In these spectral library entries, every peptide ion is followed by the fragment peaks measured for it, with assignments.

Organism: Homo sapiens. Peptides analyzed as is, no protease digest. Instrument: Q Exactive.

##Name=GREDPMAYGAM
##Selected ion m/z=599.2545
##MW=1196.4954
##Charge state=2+
mz	INTENSITY	annotation
84.045	17	imm. E-H2O
84.081	21
86.097	171
102.055	20	imm. E
104.053	98	imm. M
110.071	52
115.087	20
116.071	16
120.081	66
129.102	27
133.032	60
136.076	287	imm. Y
148.060	20
150.058	290	y1
171.113	12
173.092	13
173.128	22
183.149	18
199.107	15
201.123	40
207.112	31	int. AY-CO
211.144	16
221.093	133	y2
226.119	16
229.099	15	int. PM
235.105	27	int. AY
241.081	14
245.113	999
257.124	28
278.116	15	y3
292.128	59	int. AYG
309.155	16
358.198	19
386.213	15
401.202	15
441.175	17	y4
451.213	13
453.196	40
455.203	19
458.198	280	b4
484.212	11
515.219	11
555.252	19	b5
610.285	20
614.315	16
658.295	40	a6
686.291	80	b6
709.322	17
717.393	34
729.333	111	a7
740.304	13	y7
749.316	20
757.328	296	b7
814.349	60
830.374	18
885.376	13
892.395	107	a8
920.389	80	b8
949.414	39	a9
950.431	11
977.411	203	b9
1020.455	97	a10
1048.449	55	b10
1222.532	14
END
Conf.: firm

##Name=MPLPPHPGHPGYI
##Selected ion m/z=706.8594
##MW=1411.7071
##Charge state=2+
mz	INTENSITY	annotation
102.055	62
104.053	179	imm. M
110.072	318	imm. H
116.071	41
120.081	195
126.055	58
129.102	85
136.076	201	imm. Y
138.055	37
138.066	38
155.082	169	int. PG
171.077	34
181.097	76
183.149	149	int. PL-CO
189.087	30
195.113	36	int. PP
197.129	33
201.106	150	a2
211.144	116	int. PL
212.140	31
221.091	31	int. GY
229.100	144	b2
235.120	178	int. PH
290.149	51
292.140	186	int. HPG
294.182	74
295.165	97	y2
318.145	220	int. PGY
324.174	194	b3-H2O
332.171	70	int. PPH
336.156	56
342.184	532	b3
403.234	30
429.198	86	int. HPGH
429.270	37
449.239	401	y4
486.247	41	int. PPHPG
526.252	94	int. PHPGH
527.281	33
568.292	40
586.303	48	y5
595.312	105
609.277	49	int. PGHPGY
623.305	554	int. PPHPGH
643.320	66	y6
673.350	62	b6
722.364	31
736.392	56
740.373	540	y7
746.338	36
777.379	217
843.395	39
859.419	96
877.431	286	y8
912.457	164
936.487	84	a9
940.442	216
958.449	85
964.484	155	b9
974.484	300	y9
1053.529	66
1071.538	999	y10
1184.621	113	y11
1281.666	36	y12
END
Conf.: firm

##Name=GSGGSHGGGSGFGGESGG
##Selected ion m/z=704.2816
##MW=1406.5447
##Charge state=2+
mz	INTENSITY	annotation
101.071	93
102.056	566	imm. E
110.072	514	imm. H
115.051	301	y2-H2O
116.071	91
120.081	698	imm. F
128.071	89
129.103	999
130.050	213
133.061	393	y2
145.061	911	b2
145.097	100
148.060	105
156.077	298
171.076	138
175.071	159
181.060	98
187.072	340	int. GE
189.087	223	int. ES-CO
189.102	115
199.071	245	int. ES-H2O
202.082	150	b3
204.135	253
205.097	133	int. GF
217.082	242	int. ES
220.092	575	y3
226.120	100
233.113	426
238.080	119
244.093	234	int. GGE
245.113	180
256.094	126
262.118	107	int. GFG
297.688	122
303.198	99
313.114	173
331.125	130	y4-H2O
388.148	125	y5-H2O
413.883	122
423.621	116
492.700	119	b13-H2O^2
500.673	128
516.220	139
540.216	220	b7
597.235	139	b8
640.326	153
654.257	173	b9
694.850	247
695.304	137
741.302	137	b10
773.336	130
780.311	179	b11-H2O
798.308	452	b11
917.376	309
945.384	686	b12
945.931	198
984.398	208	b13-H2O
1002.398	454	b13
1041.422	178	b14-H2O
1059.420	678	b14
1086.540	178
1104.525	191
1188.473	559	b15
1364.670	186
END
Conf.: firm

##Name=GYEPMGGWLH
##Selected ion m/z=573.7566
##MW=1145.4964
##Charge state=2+
mz	INTENSITY	annotation
84.045	82	imm. E-H2O
84.082	35
86.097	274	imm. L/I
102.056	158	imm. E
104.053	100	imm. M
110.072	169	imm. H
115.087	38
116.071	37
120.081	172
127.123	33
129.103	53
136.076	388	imm. Y
153.103	91
155.118	34
156.077	428	y1
159.092	62	imm. W
181.098	44
183.149	48
193.098	999	a2
201.106	103	int. PM-CO
205.098	32
209.092	56	int. EP-H2O
217.134	37
221.092	329	b2
227.102	45	int. EP
229.100	44	int. PM
245.129	41
269.161	127	y2
301.131	86	int. GGW
338.208	453
340.132	61
343.144	58	int. PMGG
355.235	37
357.250	32
362.135	71
366.203	34
414.214	45	int. GGWL
432.168	34	int. MGGW
454.175	35
455.243	31	y3
474.291	52
488.247	99
501.229	147
512.261	58	y4
529.224	150	int. PMGGW
529.352	78
545.254	38	y9^2
552.246	52
553.248	84
569.284	294	y5
587.377	37
599.280	35
600.286	52
614.314	163
617.290	104
618.294	161
642.308	161	int. PMGGWL
681.287	51
682.289	117
686.449	40
700.323	230	y6
779.368	44
797.376	504	y7
908.410	56	y8-H2O
END
Conf.: firm

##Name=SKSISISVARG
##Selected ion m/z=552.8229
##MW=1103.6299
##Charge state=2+
mz	INTENSITY	annotation
84.045	51
84.082	235	imm. K-NH3
86.061	75
86.097	160	imm. L/I
102.056	40
110.072	91
115.087	18
120.081	83
127.087	51
129.103	870
130.050	19
136.076	50
143.082	17
143.118	24	int. VA-CO
145.097	19
155.082	86
171.077	55
171.113	50	int. VA
173.093	21
173.129	65	int. SI-CO
181.097	26
183.150	20
187.108	20	int. SV
189.088	51
198.124	70	b2-H2O
199.109	33	b2-NH3
201.124	60	int. SI
211.144	25
216.135	239	b2
240.134	28
244.129	33
245.114	24
255.144	45
263.104	37
268.129	46
270.145	28
285.156	65	b3-H2O
286.139	115	b3-NH3
288.159	18
303.168	88	b3
334.140	33
342.167	120
343.165	37
357.214	17
402.248	25	y4
405.214	35
416.251	19	b4
440.255	26
451.232	25
456.208	62
472.251	19	y5-NH3
489.280	134	y5
573.291	32
602.365	125	y6
671.380	18	y7-H2O
689.396	565	y7
719.362	28
747.357	18
802.479	275
871.502	90	y9-H2O
889.512	999	y9
1017.604	28	y10
1034.481	20
1103.633	24
END
Conf.: firm

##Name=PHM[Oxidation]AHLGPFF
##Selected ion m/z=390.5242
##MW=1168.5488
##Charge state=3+
mz	INTENSITY	annotation
86.097	144	imm. L/I
103.055	35
110.072	81	imm. H
116.071	84
120.081	999	imm. F
127.087	34	int. GP-CO
131.049	19
149.024	332
149.060	16
155.082	50	int. GP
166.062	36
166.086	349	y1
167.034	52
183.149	16
207.124	21	a2
217.134	100
235.119	94	b2
251.137	13
274.156	25
292.141	17
318.155	12	b3-CH4SO
342.148	38
356.139	24	int. HM[Oxidation]A
373.166	21
377.254	17
382.152	23	b3
384.133	14
405.254	21
427.239	19
453.192	26	b4
455.235	17
465.201	11
488.285	17
493.198	23	int. HM[Oxidation]AH
498.259	37
506.298	10
524.294	13
526.251	62	b5-CH4SO
552.286	22
562.255	199	a5
590.251	276	b5
599.305	16
639.338	17	b6-CH4SO
663.304	53
668.365	31
675.343	58	a6
678.364	19
691.297	25
696.358	131	b7-CH4SO
703.338	52	b6
732.365	43	a7
742.366	27
760.356	288	b7
793.409	18	b8-CH4SO
815.431	33
829.415	11
857.400	31
879.432	43
912.482	18
976.482	35
END
Conf.: firm